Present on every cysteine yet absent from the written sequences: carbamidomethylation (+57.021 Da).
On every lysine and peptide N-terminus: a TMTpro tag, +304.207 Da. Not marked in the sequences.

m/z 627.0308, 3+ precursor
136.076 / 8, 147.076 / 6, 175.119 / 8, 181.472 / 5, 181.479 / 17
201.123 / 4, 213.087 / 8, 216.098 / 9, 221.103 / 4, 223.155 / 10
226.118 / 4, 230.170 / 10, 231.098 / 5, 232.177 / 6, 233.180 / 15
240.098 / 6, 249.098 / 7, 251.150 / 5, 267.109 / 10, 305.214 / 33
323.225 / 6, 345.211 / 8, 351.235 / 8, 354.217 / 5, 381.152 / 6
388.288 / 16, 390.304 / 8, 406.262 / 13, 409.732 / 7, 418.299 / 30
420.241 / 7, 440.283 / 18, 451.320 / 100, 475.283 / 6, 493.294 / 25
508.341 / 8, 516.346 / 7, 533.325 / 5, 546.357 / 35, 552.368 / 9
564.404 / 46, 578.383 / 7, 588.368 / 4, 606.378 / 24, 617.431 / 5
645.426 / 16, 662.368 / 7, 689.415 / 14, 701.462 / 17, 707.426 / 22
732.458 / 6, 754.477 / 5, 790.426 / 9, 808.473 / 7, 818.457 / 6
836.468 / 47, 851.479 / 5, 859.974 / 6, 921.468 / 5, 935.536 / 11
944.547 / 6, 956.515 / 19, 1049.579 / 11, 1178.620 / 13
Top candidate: TSITEVNEHIK [99%]
Mods: only the fixed ones; Calculated mass: 1878.0708 Da; Error: -0.1 ppm; Matched intensity: 58%; Cleavages seen: 10 of 10; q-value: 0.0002; Protein: Protein unc-13 homolog C (Unc13c, Q8K0T7); Organism: Mus musculus; Residues whose order the peaks leave open: none
Marked peaks: int. SI = 201.12 | int. TE-H2O = 213.09 | int. HI-CO = 223.16 | int. TE = 231.10 | int. EH-H2O = 249.10 | int. HI = 251.15 | int. EH = 267.11 | whole tag = 305.21 | y(3)^2+ = 351.24 | int. NEH = 381.15 | b(1) = 406.26 | y(1) = 451.32 | b(2)-H2O = 475.28 | b(2) = 493.29 | y(2) = 564.40 | a(3) = 578.38 | b(3)-H2O = 588.37 | b(3) = 606.38 | b(4)-H2O = 689.42 | y(3) = 701.46 | b(4) = 707.43 | a(5) = 808.47 | b(5)-H2O = 818.46 | b(5) = 836.47 | b(6) = 935.54 | y(5) = 944.55 | b(7) = 1049.58 | b(8) = 1178.62

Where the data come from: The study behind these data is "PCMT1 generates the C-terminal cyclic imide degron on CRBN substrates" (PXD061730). Species in the dataset: Homo sapiens and Mus musculus. The proteins underwent trypsin digestion. These are HCD spectra acquired on Orbitrap Eclipse.